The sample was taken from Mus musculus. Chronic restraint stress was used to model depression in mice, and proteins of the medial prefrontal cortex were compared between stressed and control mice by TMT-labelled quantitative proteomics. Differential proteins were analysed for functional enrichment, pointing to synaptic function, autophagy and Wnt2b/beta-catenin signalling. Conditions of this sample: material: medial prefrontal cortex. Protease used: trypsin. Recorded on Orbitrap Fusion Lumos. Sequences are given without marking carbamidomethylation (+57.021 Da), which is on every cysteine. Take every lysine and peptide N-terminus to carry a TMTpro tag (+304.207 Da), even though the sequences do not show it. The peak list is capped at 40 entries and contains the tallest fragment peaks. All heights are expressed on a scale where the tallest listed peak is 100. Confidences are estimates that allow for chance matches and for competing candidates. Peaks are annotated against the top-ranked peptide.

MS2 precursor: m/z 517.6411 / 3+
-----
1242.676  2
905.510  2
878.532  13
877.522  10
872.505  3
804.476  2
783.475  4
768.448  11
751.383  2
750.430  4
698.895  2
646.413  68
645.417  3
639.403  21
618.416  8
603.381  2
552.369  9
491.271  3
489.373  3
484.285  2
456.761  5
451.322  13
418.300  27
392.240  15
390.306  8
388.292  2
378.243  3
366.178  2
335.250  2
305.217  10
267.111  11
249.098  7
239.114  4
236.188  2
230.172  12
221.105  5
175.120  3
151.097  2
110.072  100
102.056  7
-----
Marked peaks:
Imm-E	102.056
Imm-H	110.072
EH-CO internal	239.114
EH-H2O internal	249.098
EH internal	267.111
tag ion	305.217
VEH internal	366.178
a1	390.306
b4++	392.240
b1	418.300
y1	451.322
b5++	456.761
a2	489.373
b6-H2O++	491.271
y2	552.369
a3	618.416
y3	639.403
b3	646.413
y4-H2O	750.430
y4	768.448
b4	783.475
y5	905.510
First choice: LVEHESTK
Assignment confidence: secure, 99%
Chemical formula: C56[13C]14H117N13[15N]4O21; Error: +3.5 ppm; Share of listed intensity explained: 83%; Bond coverage: 6 of 7; Protein match: Protein bassoon (Bsn, O88737); Position in protein: 2959-2966; Protein's organism: Mus musculus; Measured neutral mass: 1549.901 Da; Stretches of unproven order: V2-E3